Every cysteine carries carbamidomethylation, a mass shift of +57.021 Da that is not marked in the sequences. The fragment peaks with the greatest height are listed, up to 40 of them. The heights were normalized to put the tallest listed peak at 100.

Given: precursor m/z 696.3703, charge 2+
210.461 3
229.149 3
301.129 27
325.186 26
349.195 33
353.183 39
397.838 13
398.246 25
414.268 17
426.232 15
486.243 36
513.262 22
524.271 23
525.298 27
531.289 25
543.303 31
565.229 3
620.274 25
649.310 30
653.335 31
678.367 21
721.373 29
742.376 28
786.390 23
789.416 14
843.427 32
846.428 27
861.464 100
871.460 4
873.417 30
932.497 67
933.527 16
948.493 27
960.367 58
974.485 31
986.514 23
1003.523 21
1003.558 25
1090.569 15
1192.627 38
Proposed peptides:
1. TVTSAAIVYHMAK (0.99)
Mods: none | Theoretical neutral mass: 1390.7279 Da | Mass error: -1.3 ppm | Explained intensity: 32% | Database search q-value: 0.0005
Labelled peaks:
861.46,y7
932.50,y8
486.24,y4
349.20,y3
649.31,y5
986.51,y9-NH3
513.26,b6-H2O
1003.52,y9
1090.57,y10

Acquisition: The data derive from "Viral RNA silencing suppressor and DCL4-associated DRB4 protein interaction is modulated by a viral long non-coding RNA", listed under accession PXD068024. Origin (species): Nicotiana benthamiana. Recorded for this sample: material: leaf; treatment: TurboID-EYFP-p14 (bait); extract: streptavidin enrichment of biotinylated proteins; dose: 200 µM biotin; time: 40 h post-infiltration plus 6 h biotin; method: timsTOF Pro 2, DDA. The proteins had been digested by trypsin.